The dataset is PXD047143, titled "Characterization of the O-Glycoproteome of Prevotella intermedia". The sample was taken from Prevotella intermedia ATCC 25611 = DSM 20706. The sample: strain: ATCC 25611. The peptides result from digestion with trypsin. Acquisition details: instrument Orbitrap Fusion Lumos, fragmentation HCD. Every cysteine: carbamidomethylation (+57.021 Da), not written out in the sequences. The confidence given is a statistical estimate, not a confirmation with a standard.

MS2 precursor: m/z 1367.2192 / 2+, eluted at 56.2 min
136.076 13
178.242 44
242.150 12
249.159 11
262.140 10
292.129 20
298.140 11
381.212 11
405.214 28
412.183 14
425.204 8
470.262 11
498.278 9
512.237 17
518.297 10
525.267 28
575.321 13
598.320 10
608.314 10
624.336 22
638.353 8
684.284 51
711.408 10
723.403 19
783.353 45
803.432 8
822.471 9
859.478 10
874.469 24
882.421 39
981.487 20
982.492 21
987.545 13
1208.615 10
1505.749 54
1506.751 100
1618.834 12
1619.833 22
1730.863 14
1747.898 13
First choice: IYQLGVEALQLPAENIVVVGDSYDK (firm)
Elemental formula: C124H197N29O40 | Monoisotopic mass: 2732.4273 Da | Mass error: -1.2 ppm | Bonds covered: 16 of 24 | Precursor neutral mass: 2732.424 Da | Residues whose order the peaks leave open: I1-Q3, V6-E7, P12-E14, N15-I16, G20-D21, D24-K25
Peak identities: {"Y immonium": 136.076, "int. QL": 242.150, "a2": 249.159, "y2": 262.140, "int. YQ": 292.129, "int. PAE": 298.140, "b3": 405.214, "int. PAEN": 412.183, "y3": 425.204, "y4": 512.237, "b4": 518.297, "int. PAENI": 525.267, "b5": 575.321, "int. PAENIV": 624.336, "y6": 684.284, "y7": 783.353, "b7": 803.432, "b8": 874.469, "y8": 882.421, "y9": 981.487, "y9 iso1": 982.492, "b9": 987.545, "y11": 1208.615, "y14": 1505.749, "y15": 1618.834, "y15 iso1": 1619.833}